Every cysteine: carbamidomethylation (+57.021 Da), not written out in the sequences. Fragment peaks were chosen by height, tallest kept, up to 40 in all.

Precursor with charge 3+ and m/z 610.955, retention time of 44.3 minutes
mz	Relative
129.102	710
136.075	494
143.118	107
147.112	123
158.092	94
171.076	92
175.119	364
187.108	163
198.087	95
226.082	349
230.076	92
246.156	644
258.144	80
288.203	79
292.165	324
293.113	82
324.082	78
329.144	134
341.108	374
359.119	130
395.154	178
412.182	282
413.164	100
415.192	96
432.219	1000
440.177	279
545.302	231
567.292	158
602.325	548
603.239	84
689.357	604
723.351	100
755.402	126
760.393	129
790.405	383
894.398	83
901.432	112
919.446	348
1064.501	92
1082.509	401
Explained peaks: y(1)+ +R 175.119, y(2)+ +A 246.156, y(4)+ +GE 432.219, y(5)+ +I 545.302, y(6)+ +G 602.325, y(7)+ +S 689.357, y(8)+ +T 790.405, y(9)+ +E 919.446, y(10)+ +Y 1082.509, b(3)+ +END 359.119, y(1)-NH3+ 158.092, y(4)-NH3+ 415.192, y(9)-H2O+ 901.432, y(10)-H2O+ 1064.501, b(2)-H2O+ 226.082, b(3)-H2O+ 341.108, b(4)-H2O+ 440.177, b(5)-H2O+ 603.239, b(7)-H2O+ 894.398, internal ND 230.076, internal SGI 258.144, internal YK 292.165, internal YE 293.113, internal NDV 329.144, immonium Y 136.075
Putative peptide: ENDVYKYETSGIGEAR (confident, 99%)
Modifications: none; Monoisotopic mass: 1829.8432 Da; Explained intensity: 75%; Cleavages seen: 10 of 15; From protein: Syntaxin-binding protein 1 (STXBP1, P61764); Location: 260-275; Precursor neutral mass: 1829.843 Da; Residues the ladder does not order: E1-D3, V4-K6, G13-E14

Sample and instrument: Sample origin: Homo sapiens. Conditions of this sample: clinical group: histologically normal; time: adult; material: frontal cortex; extract: basic reversed-phase peptide fractionation; method: basic reversed-phase fractionation, LTQ Orbitrap Elite; fraction: 08. Fragmentation method: HCD.